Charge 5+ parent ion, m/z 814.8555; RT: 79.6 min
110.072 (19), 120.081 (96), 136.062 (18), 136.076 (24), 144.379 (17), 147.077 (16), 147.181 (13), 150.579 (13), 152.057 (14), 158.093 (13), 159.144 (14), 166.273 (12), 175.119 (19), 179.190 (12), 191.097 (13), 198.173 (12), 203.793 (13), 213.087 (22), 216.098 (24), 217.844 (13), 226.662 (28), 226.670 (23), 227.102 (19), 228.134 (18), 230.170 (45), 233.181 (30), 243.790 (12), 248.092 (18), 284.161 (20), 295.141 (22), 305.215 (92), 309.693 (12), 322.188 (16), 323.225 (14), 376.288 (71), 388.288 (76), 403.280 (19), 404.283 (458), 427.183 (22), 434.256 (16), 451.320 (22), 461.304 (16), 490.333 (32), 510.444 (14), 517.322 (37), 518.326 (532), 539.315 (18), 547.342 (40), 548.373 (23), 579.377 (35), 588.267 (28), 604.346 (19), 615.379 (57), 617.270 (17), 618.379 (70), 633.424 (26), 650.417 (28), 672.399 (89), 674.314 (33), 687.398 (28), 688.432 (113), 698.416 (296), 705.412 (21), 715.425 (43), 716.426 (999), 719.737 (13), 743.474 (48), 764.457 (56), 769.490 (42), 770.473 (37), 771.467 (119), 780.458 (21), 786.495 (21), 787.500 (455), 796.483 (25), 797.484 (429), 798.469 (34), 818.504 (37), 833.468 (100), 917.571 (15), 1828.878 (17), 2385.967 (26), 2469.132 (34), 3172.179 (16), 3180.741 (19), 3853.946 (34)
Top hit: [TMTpro]-ELASQPDVDGFLVGGASLK[TMTpro]PEFVDIINAK[TMTpro]Q (probable, 90%)
PTMs: a TMTpro tag on the N-terminus, a TMTpro tag on K19 and a TMTpro tag on K29
Molecular formula: C166[13C]21H300N38[15N]6O55
Precursor error: -3.6 ppm
Explained intensity: 11%
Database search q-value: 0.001
Protein: Triosephosphate isomerase (TPI1, P60174)
Location: 220-249
Taxon: Homo sapiens
Residues whose order the peaks leave open: P6-I26
Fragment annotation: imm(F) at 120.081 | y1 at 147.077 | tag ion at 305.215 | b1 at 434.256 | b2 at 547.342 | y2 at 579.377 | b3 at 618.379 | y3 at 650.417 | b4-H2O at 687.398 | b4 at 705.412 | y4 at 764.457 | b5 at 833.468

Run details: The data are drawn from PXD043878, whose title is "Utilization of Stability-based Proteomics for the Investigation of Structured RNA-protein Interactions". The biological material was derived from Homo sapiens. The sample: strain: LNCaP; material: nuclear lysate. Digest: trypsin. Acquisition details: instrument Orbitrap Exploris 480, fragmentation HCD.